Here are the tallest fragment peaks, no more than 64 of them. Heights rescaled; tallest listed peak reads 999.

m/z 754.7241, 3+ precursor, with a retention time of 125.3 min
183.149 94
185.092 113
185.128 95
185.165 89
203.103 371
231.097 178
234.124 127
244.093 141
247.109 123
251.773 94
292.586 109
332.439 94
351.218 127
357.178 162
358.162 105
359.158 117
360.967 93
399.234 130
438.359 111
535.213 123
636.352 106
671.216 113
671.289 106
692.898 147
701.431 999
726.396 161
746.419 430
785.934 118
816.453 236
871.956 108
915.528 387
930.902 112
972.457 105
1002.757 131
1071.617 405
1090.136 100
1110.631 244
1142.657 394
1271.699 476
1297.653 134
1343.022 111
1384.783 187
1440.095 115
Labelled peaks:
y6: 701.431
y6++: 351.218
y7: 816.453
y8: 915.528
y10: 1071.617
y11: 1142.657
y12: 1271.699
y12++: 636.352
y13: 1384.783
y13++: 692.898
b2: 231.097
b3: 359.158
a2: 203.103
internal EN: 244.093
internal ENL: 357.178
internal QYEN: 535.213
Candidates, best first:
#1 TEQYENLIEAGVVDPTKVTR (confidence 90%)
Modified residues: none | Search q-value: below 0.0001 | From protein: Chaperonin GroEL (groEL, Q8KF02) | Residues: 483-502

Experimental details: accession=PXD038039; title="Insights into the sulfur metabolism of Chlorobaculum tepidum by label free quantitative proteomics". The material is from Chlorobaculum tepidum TLS. Digestion enzyme: trypsin. These are HCD spectra.